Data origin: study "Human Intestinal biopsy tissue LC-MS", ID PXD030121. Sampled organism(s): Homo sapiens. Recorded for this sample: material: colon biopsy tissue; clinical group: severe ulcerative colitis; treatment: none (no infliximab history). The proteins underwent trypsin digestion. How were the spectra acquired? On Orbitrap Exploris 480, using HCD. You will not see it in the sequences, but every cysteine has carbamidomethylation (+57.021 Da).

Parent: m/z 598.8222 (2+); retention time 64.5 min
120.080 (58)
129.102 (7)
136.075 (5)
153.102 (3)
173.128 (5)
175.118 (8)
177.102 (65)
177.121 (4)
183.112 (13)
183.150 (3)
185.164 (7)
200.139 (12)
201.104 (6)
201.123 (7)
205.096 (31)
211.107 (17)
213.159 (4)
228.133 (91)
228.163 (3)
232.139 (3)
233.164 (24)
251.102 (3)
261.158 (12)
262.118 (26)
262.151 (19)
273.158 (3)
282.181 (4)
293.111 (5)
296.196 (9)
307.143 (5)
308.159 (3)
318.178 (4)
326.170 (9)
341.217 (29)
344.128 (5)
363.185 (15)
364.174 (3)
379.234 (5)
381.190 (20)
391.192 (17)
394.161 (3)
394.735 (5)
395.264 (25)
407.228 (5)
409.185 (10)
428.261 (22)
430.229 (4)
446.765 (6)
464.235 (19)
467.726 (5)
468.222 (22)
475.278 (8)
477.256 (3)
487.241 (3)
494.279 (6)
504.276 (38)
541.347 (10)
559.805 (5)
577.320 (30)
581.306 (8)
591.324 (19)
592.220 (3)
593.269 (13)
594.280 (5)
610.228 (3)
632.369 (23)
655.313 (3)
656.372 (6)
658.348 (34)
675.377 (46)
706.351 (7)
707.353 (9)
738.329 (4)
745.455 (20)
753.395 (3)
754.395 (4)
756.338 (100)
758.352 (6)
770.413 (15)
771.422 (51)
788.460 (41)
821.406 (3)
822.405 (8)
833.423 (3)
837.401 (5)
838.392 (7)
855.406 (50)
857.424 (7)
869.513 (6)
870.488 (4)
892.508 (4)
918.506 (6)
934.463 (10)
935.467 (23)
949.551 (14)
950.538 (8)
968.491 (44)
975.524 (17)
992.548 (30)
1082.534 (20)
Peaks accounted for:
mz,ion
175.118,y1
262.151,y2
391.192,y3
504.276,y4
675.377,y5
788.460,y6
394.735,y6^2
992.548,y8
205.096,b2
262.118,b3
409.185,b4
658.348,y5-NH3
918.506,y7-NH3
975.524,y8-NH3
177.102,a2
381.190,a4
318.178,internal GFI
120.080,imm. F
Candidate: GFGFIK(carb)LESR
Conf.: good
Other contenders: none
Calculated monoisotopic mass: 1195.6350 Da; Error: -4.3 ppm; Explained intensity: 32%; Cleavages seen: 8 of 9; Species: Homo sapiens; Order taken from the database: G1-F2